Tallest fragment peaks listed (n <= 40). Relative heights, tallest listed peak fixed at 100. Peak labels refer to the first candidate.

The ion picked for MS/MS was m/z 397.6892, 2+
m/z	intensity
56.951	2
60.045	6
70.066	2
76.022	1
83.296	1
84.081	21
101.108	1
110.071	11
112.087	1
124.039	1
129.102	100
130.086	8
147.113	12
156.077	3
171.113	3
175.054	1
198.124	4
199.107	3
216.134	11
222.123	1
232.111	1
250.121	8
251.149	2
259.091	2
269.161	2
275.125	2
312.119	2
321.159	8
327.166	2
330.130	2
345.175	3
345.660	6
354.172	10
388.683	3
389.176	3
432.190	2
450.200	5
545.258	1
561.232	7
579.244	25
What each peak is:
ion	m/z
y1	147.113
y2	250.121
y3	321.159
y4	450.200
y5	579.244
y6(2+)	354.172
b2	216.134
b3	345.175
b5	545.258
y1-H2O	129.102
y1-NH3	130.086
y2-H2O	232.111
y4-H2O	432.190
y5-H2O	561.232
y6-NH3(2+)	345.660
b2-H2O	198.124
b2-NH3	199.107
b3-H2O	327.166
a1	60.045
parent-H2O(2+)	388.683
parent-NH3(2+)	389.176
int. AC	175.054
int. EE	259.091
int. EEA-H2O	312.119
int. EEA	330.130
Imm-K-NH3	84.081
Imm-K	101.108
Leading candidate: SKEEACK
Confidence: firm, 99%
Modified residues: none | Calculated mass: 793.3640 Da | Mass error: -0.2 ppm | Backbone bonds with an ion: 6 of 6 | From protein: Trifunctional purine biosynthetic protein adenosine-3 (GART, P22102) | Location: 163-169 | Organism: Homo sapiens | Observed mass: 793.364 Da | Order not fixed by the main ion series: none

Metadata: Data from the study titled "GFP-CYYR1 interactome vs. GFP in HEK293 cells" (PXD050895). The analysed material came from Homo sapiens. Experimental condition: strain: HEK293; material: cell lysate; extract: GFP-Trap affinity pull-down. Digestion: trypsin. Tandem mass spectra were obtained on Q Exactive HF-X by means of HCD fragmentation.